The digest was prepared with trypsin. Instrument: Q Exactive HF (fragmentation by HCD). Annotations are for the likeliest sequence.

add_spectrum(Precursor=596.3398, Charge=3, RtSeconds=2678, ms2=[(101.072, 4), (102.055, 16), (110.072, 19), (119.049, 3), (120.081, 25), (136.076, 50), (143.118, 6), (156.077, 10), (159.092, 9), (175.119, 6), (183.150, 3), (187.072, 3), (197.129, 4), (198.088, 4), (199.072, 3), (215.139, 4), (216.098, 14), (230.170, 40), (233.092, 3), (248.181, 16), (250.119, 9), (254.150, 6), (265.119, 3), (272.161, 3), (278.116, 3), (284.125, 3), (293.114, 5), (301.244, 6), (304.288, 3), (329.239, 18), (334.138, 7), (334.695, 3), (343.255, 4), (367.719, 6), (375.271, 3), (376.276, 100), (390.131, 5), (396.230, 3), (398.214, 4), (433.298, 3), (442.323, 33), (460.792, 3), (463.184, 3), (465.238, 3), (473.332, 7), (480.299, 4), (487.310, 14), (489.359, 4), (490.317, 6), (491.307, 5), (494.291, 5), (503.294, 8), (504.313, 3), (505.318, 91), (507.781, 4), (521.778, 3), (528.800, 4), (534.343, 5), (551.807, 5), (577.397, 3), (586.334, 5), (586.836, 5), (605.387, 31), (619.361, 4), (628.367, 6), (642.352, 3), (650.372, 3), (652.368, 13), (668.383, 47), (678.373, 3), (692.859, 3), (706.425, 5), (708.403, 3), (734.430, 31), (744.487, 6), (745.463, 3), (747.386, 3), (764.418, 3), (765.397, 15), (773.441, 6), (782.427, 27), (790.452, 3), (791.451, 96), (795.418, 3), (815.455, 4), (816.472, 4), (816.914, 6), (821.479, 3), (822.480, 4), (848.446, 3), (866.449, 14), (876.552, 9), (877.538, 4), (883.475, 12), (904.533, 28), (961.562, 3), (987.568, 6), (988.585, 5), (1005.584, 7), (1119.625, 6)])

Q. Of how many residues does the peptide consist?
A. Its length is 11 residues.

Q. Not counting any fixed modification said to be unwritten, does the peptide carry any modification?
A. Yes, this peptide has a TMT 6/10/11-plex tag on the N-terminus and a TMT 6/10/11-plex tag on K11.

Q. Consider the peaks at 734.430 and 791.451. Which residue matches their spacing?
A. The residue mass of glycine (G) is 57.021, which matches the gap of 57.021.

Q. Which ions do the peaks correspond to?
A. 376.276 = y1+ +K[+229.1629], 505.318 = y2+ +E, 668.383 = y3+ +Y, 334.695 = y3++, 782.427 = y4+ +N, 883.475 = y5+ +T, 329.239 = b1+ +[+229.1629]-V, 442.323 = b2+ +I, 605.387 = b3+ +Y, 734.430 = b4+ +E, 791.451 = b5+ +G, 904.533 = b6+ +L, 1005.584 = b7+ +T, 1119.625 = b8+ +N, 487.310 = y2-H2O+, 650.372 = y3-H2O+, 764.418 = y4-H2O+, 765.397 = y4-NH3+, 866.449 = y5-NH3+, 773.441 = b5-H2O+, 987.568 = b7-H2O+, 301.244 = a1+, 577.397 = a3+, 187.072 = int(EG), 197.129 = int(LT-H2O), 198.088 = int(TN-H2O), 215.139 = int(LT), 216.098 = int(TN), 250.119 = int(NY-CO), 254.150 = int(GLT-H2O), 265.119 = int(YE-CO), 272.161 = int(GLT), 278.116 = int(NY), 293.114 = int(YE), 102.055 = immonium E, 136.076 = immonium Y, 230.170 = intact tag

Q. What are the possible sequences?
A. [+229.1629]-VIYEGLTNYEK[+229.1629] (0.99)

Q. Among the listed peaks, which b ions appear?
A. b1, b2, b3, b4, b5, b6, b7 and b8.

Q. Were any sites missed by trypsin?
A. No, none.